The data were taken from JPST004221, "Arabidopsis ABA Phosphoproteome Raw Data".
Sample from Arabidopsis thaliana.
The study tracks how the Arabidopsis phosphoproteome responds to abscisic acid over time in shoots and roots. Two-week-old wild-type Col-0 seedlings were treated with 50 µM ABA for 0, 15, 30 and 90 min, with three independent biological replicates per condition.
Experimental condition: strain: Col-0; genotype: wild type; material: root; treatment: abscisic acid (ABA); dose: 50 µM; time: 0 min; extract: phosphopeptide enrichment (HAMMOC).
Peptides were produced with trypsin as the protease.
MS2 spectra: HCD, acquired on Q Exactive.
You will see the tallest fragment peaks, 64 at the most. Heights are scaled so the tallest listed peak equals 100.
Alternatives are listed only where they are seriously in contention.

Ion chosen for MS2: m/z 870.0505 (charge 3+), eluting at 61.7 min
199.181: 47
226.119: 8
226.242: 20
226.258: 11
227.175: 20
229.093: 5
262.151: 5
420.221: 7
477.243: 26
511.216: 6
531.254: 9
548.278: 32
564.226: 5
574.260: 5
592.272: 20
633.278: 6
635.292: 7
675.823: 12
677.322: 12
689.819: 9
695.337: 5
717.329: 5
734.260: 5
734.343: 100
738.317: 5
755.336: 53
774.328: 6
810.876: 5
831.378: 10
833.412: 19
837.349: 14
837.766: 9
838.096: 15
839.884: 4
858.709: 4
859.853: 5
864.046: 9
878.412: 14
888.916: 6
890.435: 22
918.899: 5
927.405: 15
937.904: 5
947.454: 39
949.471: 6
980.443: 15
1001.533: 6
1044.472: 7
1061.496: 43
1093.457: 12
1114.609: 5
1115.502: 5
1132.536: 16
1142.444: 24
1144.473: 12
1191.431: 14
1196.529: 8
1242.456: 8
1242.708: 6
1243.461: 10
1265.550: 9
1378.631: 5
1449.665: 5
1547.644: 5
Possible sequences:
* KSNFDYPQSES(ph)LANGGVGEAGGTSR - 75%
* KSNFDYPQS(ph)ESLANGGVGEAGGTSR - 25%
Too few site-determining ions to place the modification firmly.
Peak assignments (top candidate): 262.151 y2 | 420.221 y4 | 548.278 y6 | 677.322 y7 | 734.343 y8 | 833.412 y9 | 890.435 y10 | 947.454 y11 | 1061.496 y12 | 531.254 y12++ | 1132.536 y13 | 927.405 y19++ | 477.243 b4 | 592.272 b5 | 755.336 b6 | 980.443 b8 | 1196.529 b10 | 1547.644 b13 | 774.328 b13++ | 859.853 b15++ | 937.904 b17++ | 1044.472 y12-NH3 | 1115.502 y13-NH3 | 878.412 y19-H3PO4++ | 918.899 y19-NH3++ | 574.260 b5-H2O | 738.317 b6-NH3 | 1265.550 b11-H3PO4 | 633.278 b11-H3PO4++ | 1378.631 b12-H3PO4 | 689.819 b12-H3PO4++ | 1449.665 b13-H3PO4 | 810.876 b15-H3PO4++ | 888.916 b17-H3PO4++ | 864.046 precursor-H2O+++ | 226.119 internal PQ | 229.093 internal NGG